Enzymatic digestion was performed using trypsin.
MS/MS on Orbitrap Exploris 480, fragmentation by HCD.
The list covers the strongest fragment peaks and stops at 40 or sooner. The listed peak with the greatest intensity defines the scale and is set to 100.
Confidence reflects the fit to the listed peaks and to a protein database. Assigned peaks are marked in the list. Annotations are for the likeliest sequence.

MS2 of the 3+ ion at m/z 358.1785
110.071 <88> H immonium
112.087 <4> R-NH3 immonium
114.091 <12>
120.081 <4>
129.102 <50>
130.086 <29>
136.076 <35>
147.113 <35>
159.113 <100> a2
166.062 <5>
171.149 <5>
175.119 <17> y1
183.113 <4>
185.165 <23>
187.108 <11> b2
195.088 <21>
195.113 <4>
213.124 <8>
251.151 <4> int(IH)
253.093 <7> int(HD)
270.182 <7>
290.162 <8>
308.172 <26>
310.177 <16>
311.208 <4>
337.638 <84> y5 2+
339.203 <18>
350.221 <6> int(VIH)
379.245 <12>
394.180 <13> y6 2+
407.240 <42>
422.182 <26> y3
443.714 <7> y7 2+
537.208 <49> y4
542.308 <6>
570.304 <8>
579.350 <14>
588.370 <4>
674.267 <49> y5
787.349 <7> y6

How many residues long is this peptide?
Number of residues: 9.

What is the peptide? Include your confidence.
1) SVVIHDSC[+57.0215]R [0.99]

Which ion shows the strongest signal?
The peak at m/z 159.113 is the ion a2, which here means the first 2 residues (SV), charge 1+, minus CO.

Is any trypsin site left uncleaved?
Zero.